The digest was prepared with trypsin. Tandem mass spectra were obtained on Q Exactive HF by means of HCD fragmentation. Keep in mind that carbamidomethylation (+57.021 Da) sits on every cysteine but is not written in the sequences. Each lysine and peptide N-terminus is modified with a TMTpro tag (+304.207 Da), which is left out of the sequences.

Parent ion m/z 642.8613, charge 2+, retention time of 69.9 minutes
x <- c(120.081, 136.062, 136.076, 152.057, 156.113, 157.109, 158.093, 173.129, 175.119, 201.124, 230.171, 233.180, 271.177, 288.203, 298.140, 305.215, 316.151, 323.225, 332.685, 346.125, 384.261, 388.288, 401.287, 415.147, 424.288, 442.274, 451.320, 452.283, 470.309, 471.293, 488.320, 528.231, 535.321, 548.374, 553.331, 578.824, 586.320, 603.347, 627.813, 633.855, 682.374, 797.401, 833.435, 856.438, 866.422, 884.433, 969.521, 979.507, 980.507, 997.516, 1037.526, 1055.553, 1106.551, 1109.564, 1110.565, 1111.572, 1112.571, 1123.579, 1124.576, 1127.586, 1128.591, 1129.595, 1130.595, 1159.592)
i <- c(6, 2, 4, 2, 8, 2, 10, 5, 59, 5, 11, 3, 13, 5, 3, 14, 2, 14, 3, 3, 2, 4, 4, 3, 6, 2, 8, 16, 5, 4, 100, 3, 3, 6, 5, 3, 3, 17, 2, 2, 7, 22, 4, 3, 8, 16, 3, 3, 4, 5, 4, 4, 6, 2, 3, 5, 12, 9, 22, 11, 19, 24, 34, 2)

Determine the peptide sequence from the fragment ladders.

The neutral mass calculated from the precursor m/z 642.8613 and charge 2+ is 1283.708 Da.

Start at 19.018 (water plus a proton) and follow the y series from the C-terminus:
y1 175.119: +156.101 = R
y2 288.203: +113.084 = L/I
y3 401.287: +113.084 = L/I
y4 488.320: +87.033 = S
y5 603.347: +115.027 = D
y7 833.435: +230.088 = a gap that may be E + T (this step gives no order)
Beyond the last y ion, up to the whole peptide (MH+): 451.28 = F with the terminal +304.21

Beginning at a proton (1.007), read the b ions from the N-terminus:
b1 452.283: +451.276 = F with the terminal +304.21
b2 553.331: +101.048 = T
b3 682.374: +129.043 = E
b4 797.401: +115.027 = D
b5 884.433: +87.032 = S
b6 997.516: +113.083 = L/I
What remains between the final b ion and the whole peptide (MH+, less water)? 269.19 = a gap that may be L/I + R (this step gives no order)

The spectrum matches FTEDSLLR, whose calculated mass is 1283.705 Da. Telling L from I takes more than these masses.

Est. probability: 99%
Labelled peaks: {"y1": 175.119, "y2": 288.203, "y3": 401.287, "y4": 488.320, "y5": 603.347, "y7": 833.435, "b1": 452.283, "b2": 553.331, "b3": 682.374, "b4": 797.401, "b5": 884.433, "b6": 997.516, "y1-H2O": 157.109, "y1-NH3": 158.093, "y2-NH3": 271.177, "y3-NH3": 384.261, "y4-H2O": 470.309, "y4-NH3": 471.293, "y5-NH3": 586.320, "b2-H2O": 535.321, "b5-H2O": 866.422, "b6-H2O": 979.507, "a1": 424.288, "a5": 856.438, "a6": 969.521, "precursor-H2O^2": 633.855, "internal-SL-CO": 173.129, "internal-SL": 201.124, "internal-DSL-H2O": 298.140, "internal-DSL": 316.151, "internal-TED": 346.125, "Imm-F": 120.081, "cleaved tag": 305.215, "b6-H2O iso1": 980.507}